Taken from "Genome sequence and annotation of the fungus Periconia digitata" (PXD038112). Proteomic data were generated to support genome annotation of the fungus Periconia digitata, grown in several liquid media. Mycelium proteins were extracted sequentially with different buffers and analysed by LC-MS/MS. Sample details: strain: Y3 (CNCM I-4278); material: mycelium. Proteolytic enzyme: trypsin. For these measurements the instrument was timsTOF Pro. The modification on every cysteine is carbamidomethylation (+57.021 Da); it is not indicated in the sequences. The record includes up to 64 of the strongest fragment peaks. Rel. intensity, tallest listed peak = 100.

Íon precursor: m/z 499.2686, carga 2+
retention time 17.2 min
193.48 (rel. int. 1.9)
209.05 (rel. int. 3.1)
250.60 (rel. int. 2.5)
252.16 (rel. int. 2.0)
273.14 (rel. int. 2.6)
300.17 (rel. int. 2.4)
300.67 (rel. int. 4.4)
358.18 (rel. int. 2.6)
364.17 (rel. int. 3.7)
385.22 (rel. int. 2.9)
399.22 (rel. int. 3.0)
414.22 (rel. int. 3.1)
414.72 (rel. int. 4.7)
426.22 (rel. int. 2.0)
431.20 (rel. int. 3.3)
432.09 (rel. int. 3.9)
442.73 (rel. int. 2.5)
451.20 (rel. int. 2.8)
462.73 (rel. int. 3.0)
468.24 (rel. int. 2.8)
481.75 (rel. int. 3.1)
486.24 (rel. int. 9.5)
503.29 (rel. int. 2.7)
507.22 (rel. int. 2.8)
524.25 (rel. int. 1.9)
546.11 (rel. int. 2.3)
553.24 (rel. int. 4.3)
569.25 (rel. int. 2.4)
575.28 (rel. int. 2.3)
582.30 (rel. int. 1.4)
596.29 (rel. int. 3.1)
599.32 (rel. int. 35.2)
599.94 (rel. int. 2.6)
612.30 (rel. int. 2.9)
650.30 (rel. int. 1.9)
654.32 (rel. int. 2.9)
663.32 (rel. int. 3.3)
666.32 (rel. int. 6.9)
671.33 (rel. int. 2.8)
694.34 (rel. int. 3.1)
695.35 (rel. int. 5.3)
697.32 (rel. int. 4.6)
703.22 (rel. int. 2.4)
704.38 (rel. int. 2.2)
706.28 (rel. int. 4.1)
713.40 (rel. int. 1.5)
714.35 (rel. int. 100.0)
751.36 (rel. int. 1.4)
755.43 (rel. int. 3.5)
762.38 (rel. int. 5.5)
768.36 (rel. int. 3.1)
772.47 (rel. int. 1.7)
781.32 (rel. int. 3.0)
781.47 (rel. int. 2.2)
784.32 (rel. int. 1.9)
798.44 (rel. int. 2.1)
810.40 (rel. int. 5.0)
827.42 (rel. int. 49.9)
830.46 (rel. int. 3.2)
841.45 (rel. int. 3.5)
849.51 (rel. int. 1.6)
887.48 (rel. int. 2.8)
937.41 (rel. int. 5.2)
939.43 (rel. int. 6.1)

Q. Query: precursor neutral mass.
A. Applying (m/z − 1.00728) × 2 yields 996.523 Da.

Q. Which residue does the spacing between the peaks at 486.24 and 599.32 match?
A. A difference of 113.08 is observed; it matches leucine or isoleucine (L/I), residue mass 113.08.

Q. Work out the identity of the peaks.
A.
- y4, 486.24
- y5 +I, 599.32
- y5++, 300.17
- y6 +D, 714.35
- y7 +I, 827.42
- y7++, 414.22
- b4, 399.22
- y4-H2O, 468.24
- y5-NH3, 582.30
- y6-NH3, 697.32
- y7-NH3, 810.40

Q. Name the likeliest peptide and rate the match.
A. GLIDISSHR
Probability correct: 95%
Next best: n/a

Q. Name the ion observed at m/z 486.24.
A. m/z 486.24 corresponds to y4, i.e. the last 4 residues (SSHR), charge 1+.